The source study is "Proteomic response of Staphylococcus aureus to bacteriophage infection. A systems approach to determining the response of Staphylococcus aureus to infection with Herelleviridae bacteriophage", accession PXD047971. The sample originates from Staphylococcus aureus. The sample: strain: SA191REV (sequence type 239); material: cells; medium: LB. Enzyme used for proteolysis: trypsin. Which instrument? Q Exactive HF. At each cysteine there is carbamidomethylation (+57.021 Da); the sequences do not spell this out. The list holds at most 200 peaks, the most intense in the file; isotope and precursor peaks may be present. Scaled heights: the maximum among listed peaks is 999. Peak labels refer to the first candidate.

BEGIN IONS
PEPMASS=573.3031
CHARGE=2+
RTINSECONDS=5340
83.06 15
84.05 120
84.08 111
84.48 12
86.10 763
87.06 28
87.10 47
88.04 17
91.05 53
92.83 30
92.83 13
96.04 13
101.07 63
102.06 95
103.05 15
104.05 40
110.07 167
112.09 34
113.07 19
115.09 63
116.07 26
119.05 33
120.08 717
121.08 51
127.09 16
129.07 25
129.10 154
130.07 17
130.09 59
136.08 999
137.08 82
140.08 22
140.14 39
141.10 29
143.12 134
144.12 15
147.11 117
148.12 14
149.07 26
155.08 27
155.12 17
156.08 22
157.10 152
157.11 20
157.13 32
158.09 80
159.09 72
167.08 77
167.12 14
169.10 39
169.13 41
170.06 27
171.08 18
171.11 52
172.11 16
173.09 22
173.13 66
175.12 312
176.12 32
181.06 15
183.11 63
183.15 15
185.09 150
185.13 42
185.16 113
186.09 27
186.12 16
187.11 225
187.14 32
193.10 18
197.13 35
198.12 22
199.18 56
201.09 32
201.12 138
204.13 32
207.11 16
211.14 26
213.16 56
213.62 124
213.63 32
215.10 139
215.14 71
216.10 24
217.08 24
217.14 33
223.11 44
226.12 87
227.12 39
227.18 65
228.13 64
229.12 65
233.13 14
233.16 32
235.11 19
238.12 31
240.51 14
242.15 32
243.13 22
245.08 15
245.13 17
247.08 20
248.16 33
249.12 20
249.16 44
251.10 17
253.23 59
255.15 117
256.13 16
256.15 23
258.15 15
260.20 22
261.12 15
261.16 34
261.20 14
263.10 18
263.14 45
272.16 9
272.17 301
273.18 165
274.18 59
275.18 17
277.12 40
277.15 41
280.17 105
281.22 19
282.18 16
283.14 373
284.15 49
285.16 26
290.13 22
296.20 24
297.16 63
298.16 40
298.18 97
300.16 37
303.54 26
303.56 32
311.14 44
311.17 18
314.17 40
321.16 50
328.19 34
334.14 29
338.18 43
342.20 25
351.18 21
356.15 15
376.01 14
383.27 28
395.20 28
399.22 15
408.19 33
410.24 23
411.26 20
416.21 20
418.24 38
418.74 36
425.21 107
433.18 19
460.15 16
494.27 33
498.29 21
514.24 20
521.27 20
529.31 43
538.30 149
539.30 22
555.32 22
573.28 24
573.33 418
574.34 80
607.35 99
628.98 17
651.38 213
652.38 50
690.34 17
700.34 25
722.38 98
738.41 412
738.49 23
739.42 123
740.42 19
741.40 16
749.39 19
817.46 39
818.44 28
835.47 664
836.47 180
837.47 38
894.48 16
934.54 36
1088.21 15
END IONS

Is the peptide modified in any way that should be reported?
No, none to report.

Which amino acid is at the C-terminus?
Arginine, symbol R.

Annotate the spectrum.
175.12 y1 +R
338.18 y2 +Y
425.21 y3 +S
538.30 y4 +L
651.38 y5 +L
738.41 y6 +S
835.47 y7 +P
418.24 y7²⁺
311.14 b2 +YF
408.19 b3 +P
157.11 y1-H2O
158.09 y1-NH3
321.16 y2-NH3
521.27 y4-NH3
817.46 y7-H2O
818.44 y7-NH3
283.14 a2
157.10 PS-CO internal
167.08 PS-H2O internal
173.13 SL-CO internal
183.11 SL-H2O internal
185.09 PS internal
199.18 LL-CO internal
201.12 SL internal
223.11 SY-CO internal
227.18 LL internal
251.10 SY internal
280.17 PSL-H2O internal
298.18 PSL internal
411.26 PSLL internal
498.29 PSLLS internal
86.10 imm. L/I
112.09 imm. R-NH3
120.08 imm. F
136.08 imm. Y
87.10 imm. L/I iso1
121.08 imm. F iso1
137.08 imm. Y iso1
176.12 y1 iso1
284.15 a2 iso1
418.74 y7²⁺ iso1
539.30 y4 iso1
652.38 y5 iso1
739.42 y6 iso1
740.42 y6 iso2
836.47 y7 iso1
837.47 y7 iso2

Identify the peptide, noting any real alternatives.
YFPSLLSYR (99%)

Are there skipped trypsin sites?
No missed cleavages.

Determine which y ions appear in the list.
y1, y2, y3, y4, y5, y6 and y7.

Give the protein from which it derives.
Acetyltransferase (EQ90_03360, A0A2C9TMU4), residues 34 to 42 (other genes whose proteins hold it: 13).

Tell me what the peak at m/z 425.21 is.
That peak, m/z 425.21, is y3: the last 3 residues (SYR), charge 1+.